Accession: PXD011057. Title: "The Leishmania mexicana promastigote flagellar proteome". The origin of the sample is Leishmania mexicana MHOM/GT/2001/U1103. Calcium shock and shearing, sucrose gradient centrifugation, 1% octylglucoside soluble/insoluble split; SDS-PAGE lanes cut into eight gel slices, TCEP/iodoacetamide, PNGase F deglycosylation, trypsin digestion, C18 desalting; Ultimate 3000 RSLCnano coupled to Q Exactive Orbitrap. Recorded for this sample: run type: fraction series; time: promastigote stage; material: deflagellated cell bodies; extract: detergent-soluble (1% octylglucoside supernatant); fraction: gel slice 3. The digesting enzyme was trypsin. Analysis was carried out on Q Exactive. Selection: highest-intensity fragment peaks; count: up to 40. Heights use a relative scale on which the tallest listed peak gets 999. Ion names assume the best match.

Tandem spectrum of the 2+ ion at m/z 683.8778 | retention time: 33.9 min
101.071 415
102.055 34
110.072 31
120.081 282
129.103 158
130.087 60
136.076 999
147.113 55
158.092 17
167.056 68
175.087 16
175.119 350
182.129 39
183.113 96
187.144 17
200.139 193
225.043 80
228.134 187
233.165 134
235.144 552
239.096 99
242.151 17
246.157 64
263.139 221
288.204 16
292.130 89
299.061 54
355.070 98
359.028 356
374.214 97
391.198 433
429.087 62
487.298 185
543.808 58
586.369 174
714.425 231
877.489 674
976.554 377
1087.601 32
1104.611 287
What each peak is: 101.071: imm. Q, 136.076: imm. Y, 158.092: y1-NH3, 175.119: y1, 200.139: VQ-CO internal, 228.134: VQ internal, 235.144: a2, 242.151: LQ internal, 246.157: y2, 263.139: b2, 292.130: YQ internal, 374.214: y3, 391.198: b3, 487.298: y4, 586.369: y5, 714.425: y6, 877.489: y7, 976.554: y8, 1104.611: y9
Best hit: YVQVYQVLQAR
Chance of being right: 99%
Modifications: none
Bond coverage: 9 of 10
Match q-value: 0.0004
Protein: SURP motif domain-containing protein (LMXM_19_0650, E9AS17)
Location: 654-664
Species: Leishmania mexicana
Observed mass: 1365.741 Da